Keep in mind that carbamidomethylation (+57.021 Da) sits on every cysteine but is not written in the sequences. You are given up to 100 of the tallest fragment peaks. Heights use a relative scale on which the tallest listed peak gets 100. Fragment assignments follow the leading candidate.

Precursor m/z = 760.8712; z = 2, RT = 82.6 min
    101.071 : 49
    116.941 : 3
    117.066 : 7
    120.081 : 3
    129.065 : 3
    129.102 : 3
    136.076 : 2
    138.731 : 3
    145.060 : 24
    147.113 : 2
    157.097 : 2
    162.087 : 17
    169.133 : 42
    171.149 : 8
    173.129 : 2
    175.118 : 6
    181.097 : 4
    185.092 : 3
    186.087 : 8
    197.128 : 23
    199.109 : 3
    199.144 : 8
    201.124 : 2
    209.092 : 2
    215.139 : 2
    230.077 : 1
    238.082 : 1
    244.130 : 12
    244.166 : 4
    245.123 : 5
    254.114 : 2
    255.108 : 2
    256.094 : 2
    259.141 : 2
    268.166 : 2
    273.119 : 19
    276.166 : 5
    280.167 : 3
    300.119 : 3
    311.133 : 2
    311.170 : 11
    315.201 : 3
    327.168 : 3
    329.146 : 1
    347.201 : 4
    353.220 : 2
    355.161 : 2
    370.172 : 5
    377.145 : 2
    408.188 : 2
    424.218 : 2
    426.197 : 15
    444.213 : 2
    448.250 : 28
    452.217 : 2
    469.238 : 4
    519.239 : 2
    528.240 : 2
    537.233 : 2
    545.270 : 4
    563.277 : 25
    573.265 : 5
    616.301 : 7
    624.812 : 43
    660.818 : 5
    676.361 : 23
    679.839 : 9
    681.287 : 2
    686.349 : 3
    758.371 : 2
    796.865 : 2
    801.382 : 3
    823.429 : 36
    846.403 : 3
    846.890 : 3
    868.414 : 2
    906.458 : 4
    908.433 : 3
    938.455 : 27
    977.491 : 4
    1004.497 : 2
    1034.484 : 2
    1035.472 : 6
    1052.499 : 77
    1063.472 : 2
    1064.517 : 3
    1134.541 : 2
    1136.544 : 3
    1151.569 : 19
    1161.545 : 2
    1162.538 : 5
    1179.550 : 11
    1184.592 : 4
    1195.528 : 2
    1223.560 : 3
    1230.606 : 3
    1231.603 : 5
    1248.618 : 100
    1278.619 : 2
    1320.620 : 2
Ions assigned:
147.113  y1+ +K
244.166  y2+ +P
315.201  y3+ +A
908.433  y8+
1136.544  y10+ +DI
1223.560  y11+ +S
1320.620  y12+ +P
660.818  y12++
201.124  b2+ +VT
129.102  y1-H2O+
1004.497  y9-NH3+
280.167  b3-H2O+
173.129  a2+
136.076  Imm-Y
Candidate peptides: {"VTPSDIDYDSIAPK": 0.90}
Formula: C67H105N15O25
Calculated monoisotopic mass: 1519.7406 Da
Explained intensity: 4%
Cleavages seen: 7 of 13
Measured neutral mass: 1519.728 Da
Order taken from the database: V1-T2, D5-I6, D7-I11

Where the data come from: Proteolysis: trypsin. The fragmentation method was HCD.